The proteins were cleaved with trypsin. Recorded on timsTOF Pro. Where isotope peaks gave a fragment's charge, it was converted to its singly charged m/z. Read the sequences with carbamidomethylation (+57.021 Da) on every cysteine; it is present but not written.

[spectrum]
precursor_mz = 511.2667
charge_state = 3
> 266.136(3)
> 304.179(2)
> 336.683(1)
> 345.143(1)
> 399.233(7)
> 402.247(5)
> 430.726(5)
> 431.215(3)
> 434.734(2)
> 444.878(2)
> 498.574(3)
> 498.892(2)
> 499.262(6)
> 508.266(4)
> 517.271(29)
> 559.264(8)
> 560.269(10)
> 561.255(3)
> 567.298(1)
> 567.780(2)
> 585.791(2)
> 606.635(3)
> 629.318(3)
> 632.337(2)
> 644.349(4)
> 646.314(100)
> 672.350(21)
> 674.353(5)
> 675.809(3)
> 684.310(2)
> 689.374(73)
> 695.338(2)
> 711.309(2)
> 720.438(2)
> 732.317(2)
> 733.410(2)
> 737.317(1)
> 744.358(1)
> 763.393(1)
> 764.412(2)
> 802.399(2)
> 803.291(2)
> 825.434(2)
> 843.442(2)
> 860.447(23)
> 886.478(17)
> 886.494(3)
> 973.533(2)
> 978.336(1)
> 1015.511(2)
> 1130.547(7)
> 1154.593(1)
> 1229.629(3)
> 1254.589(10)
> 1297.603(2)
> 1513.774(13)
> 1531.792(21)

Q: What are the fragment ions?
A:
402.247 y3 +VQR
517.271 y4 +D
646.314 y5 +E
860.447 y6 +K[hydroxyisobutyryl]
430.726 y6^2
973.533 y7 +L
399.233 b3 +RLE
559.264 b4 +C
672.350 b5 +L
336.683 b5^2
886.478 b6 +K[hydroxyisobutyryl]
1015.511 b7 +E
508.266 b7^2
1130.547 b8 +D
1229.629 b9 +V
499.262 y4-18
434.734 b6-18^2
644.349 a5
1531.792 prec

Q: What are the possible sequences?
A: {"RLECLK[hydroxyisobutyryl]EDVQR": "probable, 90%"}

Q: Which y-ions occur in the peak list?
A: y3, y4, y5, y6 and y7.

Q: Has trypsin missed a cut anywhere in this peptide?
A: missed=1; after R1.

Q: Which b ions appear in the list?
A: b3, b4, b5, b6, b7, b8 and b9.